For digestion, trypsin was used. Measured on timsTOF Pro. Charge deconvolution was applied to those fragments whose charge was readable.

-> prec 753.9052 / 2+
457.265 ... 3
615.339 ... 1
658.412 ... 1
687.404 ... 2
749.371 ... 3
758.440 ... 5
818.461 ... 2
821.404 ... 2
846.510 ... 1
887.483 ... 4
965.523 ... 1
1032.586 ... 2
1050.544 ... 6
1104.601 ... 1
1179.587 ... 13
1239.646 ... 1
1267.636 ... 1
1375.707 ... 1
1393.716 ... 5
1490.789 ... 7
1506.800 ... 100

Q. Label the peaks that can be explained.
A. 687.404 (y6), 758.440 (y7 +A), 887.483 (y8 +E), 1050.544 (y9 +Y), 1179.587 (y10 +E), 1393.716 (y11 +K[hydroxyisobutyryl]), 457.265 (b3 +LK[hydroxyisobutyryl]E), 749.371 (b5 +YE), 1375.707 (y11-H2O), 1506.800 (parent)

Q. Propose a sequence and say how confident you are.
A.
* LK[hydroxyisobutyryl]EYEAAVEQLK, 0.90

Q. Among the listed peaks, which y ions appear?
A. y6, y7, y8, y9, y10 and y11.